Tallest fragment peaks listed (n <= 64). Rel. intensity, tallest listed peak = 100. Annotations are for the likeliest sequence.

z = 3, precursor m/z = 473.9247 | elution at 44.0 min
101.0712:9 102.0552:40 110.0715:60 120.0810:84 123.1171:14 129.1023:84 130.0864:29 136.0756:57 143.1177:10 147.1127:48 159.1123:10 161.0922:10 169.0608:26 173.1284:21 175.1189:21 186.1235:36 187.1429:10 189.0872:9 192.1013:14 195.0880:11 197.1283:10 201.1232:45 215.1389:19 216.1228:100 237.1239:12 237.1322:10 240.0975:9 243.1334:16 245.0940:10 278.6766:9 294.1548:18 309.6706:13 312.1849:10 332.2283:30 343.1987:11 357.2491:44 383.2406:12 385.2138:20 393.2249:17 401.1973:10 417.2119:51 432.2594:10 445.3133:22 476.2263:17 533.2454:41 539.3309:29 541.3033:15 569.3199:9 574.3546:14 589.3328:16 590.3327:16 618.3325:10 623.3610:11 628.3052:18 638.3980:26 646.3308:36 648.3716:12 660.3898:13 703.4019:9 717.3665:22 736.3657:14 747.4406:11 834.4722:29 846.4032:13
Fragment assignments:
102.0552  imm. E
110.0715  imm. H
129.1023  y1-H2O
130.0864  y1-NH3
147.1127  y1
169.0608  b2
240.0975  b3
278.6766  y5-H2O++
294.1548  int. VHG
332.2283  y3
343.1987  y6-H2O++
445.3133  y4
476.2263  b5
533.2454  b6
541.3033  y10++
574.3546  y5
618.3325  a7
646.3308  b7
703.4019  y6
717.3665  b8
846.4032  b9
Best hit: AN(-nh3)AVHGLAEEIGKK
Posterior probability: 0.70
Close rivals: none
Measured neutral mass: 1418.752 Da

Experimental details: Taxonomy: Drosophila melanogaster. Peptides were generated by digestion with trypsin. Acquired on Q Exactive with HCD.